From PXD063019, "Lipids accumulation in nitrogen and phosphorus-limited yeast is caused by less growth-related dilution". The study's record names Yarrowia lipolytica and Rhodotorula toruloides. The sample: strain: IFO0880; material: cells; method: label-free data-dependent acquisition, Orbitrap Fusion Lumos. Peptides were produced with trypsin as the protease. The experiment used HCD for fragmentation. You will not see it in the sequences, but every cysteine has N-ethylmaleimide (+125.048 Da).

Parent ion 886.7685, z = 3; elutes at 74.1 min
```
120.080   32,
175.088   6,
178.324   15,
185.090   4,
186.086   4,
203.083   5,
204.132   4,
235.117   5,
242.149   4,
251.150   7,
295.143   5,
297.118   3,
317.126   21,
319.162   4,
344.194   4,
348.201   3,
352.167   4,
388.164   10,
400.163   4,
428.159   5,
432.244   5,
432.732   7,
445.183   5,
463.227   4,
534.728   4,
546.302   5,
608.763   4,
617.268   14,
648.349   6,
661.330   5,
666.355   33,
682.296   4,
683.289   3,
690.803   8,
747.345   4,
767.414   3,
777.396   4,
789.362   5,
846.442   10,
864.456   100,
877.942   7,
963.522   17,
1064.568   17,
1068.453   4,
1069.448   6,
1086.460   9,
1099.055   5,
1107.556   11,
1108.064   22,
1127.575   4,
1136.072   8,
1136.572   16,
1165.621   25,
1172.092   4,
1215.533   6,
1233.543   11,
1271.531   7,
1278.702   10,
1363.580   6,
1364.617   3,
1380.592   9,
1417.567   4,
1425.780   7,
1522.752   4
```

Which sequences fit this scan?
MANAGPGTNGSQFFITTVPTPHLDGK 99%

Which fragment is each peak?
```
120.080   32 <immonium F>,
175.088   6 <a(2)>,
178.324   15 <none>,
185.090   4 <none>,
186.086   4 <AN internal>,
203.083   5 <b(2)>,
204.132   4 <y(2)>,
235.117   5 <PH internal>,
242.149   4 <none>,
251.150   7 <HL internal>,
295.143   5 <FF internal>,
297.118   3 <none>,
317.126   21 <b(3)>,
319.162   4 <y(3)>,
344.194   4 <none>,
348.201   3 <PHL internal>,
352.167   4 <none>,
388.164   10 <b(4)>,
400.163   4 <none>,
428.159   5 <b(5)-NH3>,
432.244   5 <y(4)>,
432.732   7 <y(8) 2+>,
445.183   5 <b(5)>,
463.227   4 <PHLD internal>,
534.728   4 <none>,
546.302   5 <PTPHL internal>,
608.763   4 <none>,
617.268   14 <none>,
648.349   6 <y(6)-H2O>,
661.330   5 <PTPHLD internal>,
666.355   33 <y(6)>,
682.296   4 <b(8)-H2O>,
683.289   3 <b(8)-NH3>,
690.803   8 <none>,
747.345   4 <none>,
767.414   3 <y(7)>,
777.396   4 <none>,
789.362   5 <none>,
846.442   10 <y(8)-H2O>,
864.456   100 <y(8)>,
877.942   7 <none>,
963.522   17 <y(9)>,
1064.568   17 <y(10)>,
1068.453   4 <b(12)-H2O>,
1069.448   6 <b(12)-NH3>,
1086.460   9 <b(12)>,
1099.055   5 <y(21)-NH3 2+>,
1107.556   11 <y(21) 2+>,
1108.064   22 <y(21) 2+ isotope>,
1127.575   4 <y(22)-NH3 2+>,
1136.072   8 <y(22) 2+>,
1136.572   16 <y(22) 2+ isotope>,
1165.621   25 <y(11)>,
1172.092   4 <none>,
1215.533   6 <b(13)-H2O>,
1233.543   11 <b(13)>,
1271.531   7 <none>,
1278.702   10 <y(12)>,
1363.580   6 <b(14)-NH3>,
1364.617   3 <none>,
1380.592   9 <b(14)>,
1417.567   4 <none>,
1425.780   7 <y(13)>,
1522.752   4 <none>
```